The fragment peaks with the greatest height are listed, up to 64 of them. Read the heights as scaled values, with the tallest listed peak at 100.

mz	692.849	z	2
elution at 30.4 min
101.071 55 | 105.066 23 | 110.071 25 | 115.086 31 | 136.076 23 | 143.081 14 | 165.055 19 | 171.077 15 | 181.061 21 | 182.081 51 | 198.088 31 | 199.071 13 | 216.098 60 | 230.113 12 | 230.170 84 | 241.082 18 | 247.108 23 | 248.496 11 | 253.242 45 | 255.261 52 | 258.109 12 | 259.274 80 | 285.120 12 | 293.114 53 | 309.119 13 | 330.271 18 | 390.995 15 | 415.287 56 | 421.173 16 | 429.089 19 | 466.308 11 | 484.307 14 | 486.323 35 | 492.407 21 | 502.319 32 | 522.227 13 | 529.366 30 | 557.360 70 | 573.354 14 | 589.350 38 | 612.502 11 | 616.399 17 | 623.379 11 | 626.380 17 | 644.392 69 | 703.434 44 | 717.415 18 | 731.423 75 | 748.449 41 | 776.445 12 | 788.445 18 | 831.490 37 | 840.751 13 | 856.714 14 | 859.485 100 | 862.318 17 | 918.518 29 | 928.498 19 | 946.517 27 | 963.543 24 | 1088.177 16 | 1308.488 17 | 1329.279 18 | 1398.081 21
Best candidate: AAGK[TMT6plex]SSQSQEY (0.99)
Mods: a TMT 6/10/11-plex tag on K4
Elemental formula: C55[13C]4H94N15[15N]O22
Calculated monoisotopic mass: 1383.6833 Da
Intensity explained: 53%
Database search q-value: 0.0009
Protein: Histone H2A (MGAL_10B025022, A0A8B6GK42)
Taxon: Mytilus galloprovincialis
Precursor neutral mass: 1383.683 Da
Order taken from the database: G3-K4, Q9-E10
Ion assignments:
* 101.071 = immonium Q
* 115.086 = a2+
* 136.076 = immonium Y
* 143.081 = b2+
* 182.081 = y1+
* 230.170 = tag ion
* 293.114 = y2-H2O+
* 421.173 = y3-H2O+
* 484.307 = int(GK[TMT6plex]S-H2O)
* 486.323 = int(AGK[TMT6plex])
* 502.319 = int(GK[TMT6plex]S)
* 529.366 = a4+
* 557.360 = b4+
* 573.354 = int(AGK[TMT6plex]S)
* 589.350 = int(GK[TMT6plex]SS)
* 616.399 = a5+
* 626.380 = b5-H2O+
* 644.392 = b5+
* 703.434 = a6+
* 731.423 = b6+
* 831.490 = a7+
* 859.485 = b7+
* 918.518 = a8+
* 928.498 = b8-H2O+
* 946.517 = b8+

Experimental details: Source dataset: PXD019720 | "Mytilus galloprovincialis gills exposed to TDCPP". The sample under study is from Mytilus galloprovincialis. The sample: run type: fraction series; material: gills; mixed conditions: control, solvent control (acetone) and TDCPP 10 µg/L at 7 and 28 days; extract: high pH reversed-phase peptide fraction; fraction: fraction 1. Cleavage enzyme: trypsin. These spectra were measured on LTQ Orbitrap Elite.